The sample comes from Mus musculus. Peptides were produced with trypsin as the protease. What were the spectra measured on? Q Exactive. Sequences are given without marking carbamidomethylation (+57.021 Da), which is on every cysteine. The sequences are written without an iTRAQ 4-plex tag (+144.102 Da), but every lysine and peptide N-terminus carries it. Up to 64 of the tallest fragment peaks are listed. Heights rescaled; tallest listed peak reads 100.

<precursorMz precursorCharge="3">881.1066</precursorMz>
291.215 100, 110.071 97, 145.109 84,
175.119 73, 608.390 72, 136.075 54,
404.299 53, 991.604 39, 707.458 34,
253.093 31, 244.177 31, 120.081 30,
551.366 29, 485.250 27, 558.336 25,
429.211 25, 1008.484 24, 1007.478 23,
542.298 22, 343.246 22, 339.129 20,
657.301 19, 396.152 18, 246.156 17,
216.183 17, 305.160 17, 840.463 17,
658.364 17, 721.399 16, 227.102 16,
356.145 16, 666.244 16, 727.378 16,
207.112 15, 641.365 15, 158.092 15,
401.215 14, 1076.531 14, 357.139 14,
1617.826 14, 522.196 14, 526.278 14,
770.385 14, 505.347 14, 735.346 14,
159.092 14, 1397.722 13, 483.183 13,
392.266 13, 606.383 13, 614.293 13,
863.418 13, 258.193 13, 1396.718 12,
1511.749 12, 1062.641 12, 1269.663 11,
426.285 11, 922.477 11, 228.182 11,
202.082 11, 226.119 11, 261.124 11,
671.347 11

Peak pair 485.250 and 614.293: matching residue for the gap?
With a residue mass of 129.043, glutamate (E) matches the gap of 129.043.

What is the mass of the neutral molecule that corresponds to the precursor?
2640.298 Da, i.e. (m/z − 1.00728) × 3.

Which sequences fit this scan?
1) VVTNYNSAHDQNSNLLIEYFR, probability 0.99

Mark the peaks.
- imm(H), 110.071
- imm(F), 120.081
- imm(Y), 136.075
- tag ion, 145.109
- y1-NH3, 158.092
- y1, 175.119
- a1, 216.183
- b1, 244.177
- y2-NH3, 305.160
- b2, 343.246
- b3-H2O, 426.285
- int. NSNL, 429.211
- y3, 485.250
- b4, 558.336
- y4, 614.293
- b5, 721.399
- y5, 727.378
- b12-H2O(2+), 735.346
- y6, 840.463
- b7, 922.477
- y11, 1396.718
- y11 13C, 1397.722
- y12, 1511.749

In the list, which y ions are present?
y1, y3, y4, y5, y6, y11 and y12.